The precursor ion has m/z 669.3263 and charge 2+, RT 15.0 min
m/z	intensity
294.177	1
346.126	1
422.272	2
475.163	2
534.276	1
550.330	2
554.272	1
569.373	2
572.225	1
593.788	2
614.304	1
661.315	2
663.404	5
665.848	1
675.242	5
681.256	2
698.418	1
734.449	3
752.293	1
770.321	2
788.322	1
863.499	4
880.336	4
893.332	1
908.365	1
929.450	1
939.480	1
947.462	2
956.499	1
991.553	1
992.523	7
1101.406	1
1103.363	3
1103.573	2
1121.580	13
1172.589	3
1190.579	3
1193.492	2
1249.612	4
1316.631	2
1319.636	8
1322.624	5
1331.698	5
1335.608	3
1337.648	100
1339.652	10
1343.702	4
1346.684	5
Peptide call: SEEEEALQKKF
Chance of being right: 99%
Mods: none | Chemical formula: C58H92N14O22 | Error: -9.7 ppm | Matched intensity: 65% | Source protein: Negative elongation factor E (NELFE, P18615) | Position in protein: 9-19 | Neutral mass: 1336.638 Da
Marked peaks: 294.177 [y2]; 346.126 [b3]; 422.272 [y3]; 475.163 [b4]; 550.330 [y4]; 663.404 [y5]; 675.242 [b6]; 734.449 [y6]; 770.321 [b7-18]; 788.322 [b7]; 863.499 [y7]; 992.523 [y8]; 1103.573 [y9-18]; 1121.580 [y9]; 1172.589 [b10]; 1337.648 [prec]

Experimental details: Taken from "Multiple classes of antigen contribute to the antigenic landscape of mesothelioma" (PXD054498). The specimen is from Homo sapiens. Conditions of this sample: material: pleural effusion cells; clinical group: epithelioid malignant pleural mesothelioma; extract: HLA class I peptides (W6/32 immunoprecipitation). No protease digestion was performed before the peptides were measured. Mass spectrometer: Bruker Daltonics timsTOF series.